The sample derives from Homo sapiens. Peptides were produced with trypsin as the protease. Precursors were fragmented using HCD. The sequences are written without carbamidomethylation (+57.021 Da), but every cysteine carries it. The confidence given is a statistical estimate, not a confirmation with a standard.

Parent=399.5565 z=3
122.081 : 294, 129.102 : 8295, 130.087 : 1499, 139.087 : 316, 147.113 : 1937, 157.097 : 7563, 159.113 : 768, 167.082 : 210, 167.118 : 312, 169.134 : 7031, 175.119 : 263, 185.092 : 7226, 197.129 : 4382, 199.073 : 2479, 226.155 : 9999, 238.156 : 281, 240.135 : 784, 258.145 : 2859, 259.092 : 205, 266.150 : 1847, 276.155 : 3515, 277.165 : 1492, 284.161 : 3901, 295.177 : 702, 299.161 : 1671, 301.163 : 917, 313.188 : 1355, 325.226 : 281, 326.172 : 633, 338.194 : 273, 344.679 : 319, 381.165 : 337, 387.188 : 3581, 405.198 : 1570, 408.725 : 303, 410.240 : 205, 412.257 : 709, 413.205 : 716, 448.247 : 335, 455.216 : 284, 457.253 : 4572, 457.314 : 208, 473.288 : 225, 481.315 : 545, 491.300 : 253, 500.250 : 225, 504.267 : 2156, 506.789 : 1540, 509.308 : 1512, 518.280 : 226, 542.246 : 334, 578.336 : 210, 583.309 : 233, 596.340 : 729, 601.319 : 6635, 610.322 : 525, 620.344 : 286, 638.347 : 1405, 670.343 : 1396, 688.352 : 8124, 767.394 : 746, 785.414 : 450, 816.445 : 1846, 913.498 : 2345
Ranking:
1) SPVPKSPVEEK (99%)
Modified residues: none
Calculated monoisotopic mass: 1195.6449 Da
Error: +2.4 ppm
Cleavages seen: 9 of 10
Taxon: Homo sapiens
Precursor neutral mass: 1195.648 Da
Order not shown by the fragments: S1-P2
Marked peaks: 226.155 = internal-PK, 129.102 = y1-H2O, 688.352 = y6, 157.097 = a2, 185.092 = b2, 169.134 = internal-PV-CO, 601.319 = y5, 457.253 = y8^2+, 197.129 = internal-PV, 284.161 = b3, 387.188 = y3-H2O, 276.155 = y2, 258.145 = y2-H2O, 913.498 = y8, 504.267 = y4, 147.113 = y1, 266.150 = b3-H2O, 816.445 = y7, 405.198 = y3, 506.789 = y9^2+, 509.308 = b5, 130.087 = y1-NH3, 638.347 = internal-PKSPVE, 670.343 = y6-H2O, 313.188 = internal-PKS, 301.163 = y5^2+, 596.340 = b6, 413.205 = internal-SPVE, 412.257 = internal-VPKS, 295.177 = internal-PKS-H2O, 326.172 = internal-PVE, 481.315 = a5, 448.247 = y8-H2O^2+, 344.679 = y6^2+, 408.725 = y7^2+, 455.216 = internal-PVEE, 325.226 = internal-VPK, 338.194 = b7-H2O^2+, 491.300 = b5-H2O, 583.309 = y5-H2O, 578.336 = b6-H2O, 167.082 = b2-H2O, 410.240 = internal-PKSP, 259.092 = internal-EE